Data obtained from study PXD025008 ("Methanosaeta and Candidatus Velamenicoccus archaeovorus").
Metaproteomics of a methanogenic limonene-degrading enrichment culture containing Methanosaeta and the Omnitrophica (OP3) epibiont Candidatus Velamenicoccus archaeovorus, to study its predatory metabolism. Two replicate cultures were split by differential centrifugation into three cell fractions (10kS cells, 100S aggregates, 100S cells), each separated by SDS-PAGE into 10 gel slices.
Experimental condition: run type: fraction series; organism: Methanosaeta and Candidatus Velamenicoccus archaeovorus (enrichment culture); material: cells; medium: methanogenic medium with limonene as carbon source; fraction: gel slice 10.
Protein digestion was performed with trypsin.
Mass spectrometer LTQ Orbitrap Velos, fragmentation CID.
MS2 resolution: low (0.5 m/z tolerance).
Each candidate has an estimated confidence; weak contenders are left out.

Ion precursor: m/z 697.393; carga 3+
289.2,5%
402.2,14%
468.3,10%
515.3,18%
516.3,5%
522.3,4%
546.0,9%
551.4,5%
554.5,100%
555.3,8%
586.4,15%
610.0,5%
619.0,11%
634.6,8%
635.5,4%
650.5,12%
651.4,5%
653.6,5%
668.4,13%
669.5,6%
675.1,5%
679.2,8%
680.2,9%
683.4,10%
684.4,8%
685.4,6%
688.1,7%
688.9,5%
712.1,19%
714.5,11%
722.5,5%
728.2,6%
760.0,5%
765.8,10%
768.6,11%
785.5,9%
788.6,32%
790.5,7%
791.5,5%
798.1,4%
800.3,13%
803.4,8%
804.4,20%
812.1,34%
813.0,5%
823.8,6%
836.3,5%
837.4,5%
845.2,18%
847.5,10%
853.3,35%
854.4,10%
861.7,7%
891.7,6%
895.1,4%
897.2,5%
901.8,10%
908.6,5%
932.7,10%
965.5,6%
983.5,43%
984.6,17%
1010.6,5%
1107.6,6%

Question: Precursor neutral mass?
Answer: The value is 2089.157 Da, the product of (m/z − 1.00728) and 3.

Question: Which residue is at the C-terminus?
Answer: Residue: arginine (R).

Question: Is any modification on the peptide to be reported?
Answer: Modifications to report: none.

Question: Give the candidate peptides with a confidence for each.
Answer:
#1 LLAAVSLGEEPPQAQAILNR (confidence 99%)

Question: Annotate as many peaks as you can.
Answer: 289.2 y(2), 402.2 y(3), 468.3 b(5), 515.3 y(4), 516.3 y(4) isotope, 554.5 y(10) 2+, 586.4 y(5), 619.0 y(11) 2+, 650.5 b(7)-H2O, 651.4 b(7)-H2O isotope, 668.4 b(7), 669.5 b(7) isotope, 683.4 y(12) 2+, 712.1 y(13) 2+, 714.5 y(6), 768.6 y(14) 2+, 785.5 y(7), 788.6 b(16) 2+, 812.1 y(15) 2+, 845.2 b(17) 2+, 861.7 y(16) 2+, 901.8 b(18) 2+, 932.7 y(18) 2+, 965.5 b(10)-H2O, 983.5 b(10), 984.6 b(10) isotope, 1010.6 y(9), 1107.6 y(10)